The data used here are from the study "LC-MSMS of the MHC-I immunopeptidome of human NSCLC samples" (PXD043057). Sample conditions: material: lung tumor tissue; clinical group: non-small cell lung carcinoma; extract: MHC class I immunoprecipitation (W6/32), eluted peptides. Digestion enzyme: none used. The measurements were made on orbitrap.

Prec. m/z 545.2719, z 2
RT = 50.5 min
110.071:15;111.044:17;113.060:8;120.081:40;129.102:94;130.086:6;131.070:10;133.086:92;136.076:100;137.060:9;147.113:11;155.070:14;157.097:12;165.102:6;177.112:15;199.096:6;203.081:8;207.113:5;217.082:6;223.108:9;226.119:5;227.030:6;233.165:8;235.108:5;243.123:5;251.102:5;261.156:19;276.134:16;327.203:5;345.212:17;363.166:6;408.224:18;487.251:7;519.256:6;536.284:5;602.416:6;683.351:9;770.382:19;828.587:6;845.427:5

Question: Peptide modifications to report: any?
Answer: No, none to report.

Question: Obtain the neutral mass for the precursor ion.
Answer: Subtract 1.00728 from the m/z and multiply the result by 2: 1088.529 Da.

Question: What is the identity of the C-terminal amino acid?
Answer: Lysine, symbol K.

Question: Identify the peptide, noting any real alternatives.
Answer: GVYSFQFNK (99%)

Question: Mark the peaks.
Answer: {"147.113": "y1", "261.156": "y2", "408.224": "y3", "536.284": "y4", "683.351": "y5", "770.382": "y6", "157.097": "b2", "130.086": "y1-NH3", "519.256": "y4-NH3", "129.102": "a2", "207.113": "internal-SF-CO", "223.108": "internal-YS-CO", "235.108": "internal-SF", "251.102": "internal-YS", "276.134": "internal-FQ", "363.166": "internal-SFQ", "120.081": "immonium F", "136.076": "immonium Y"}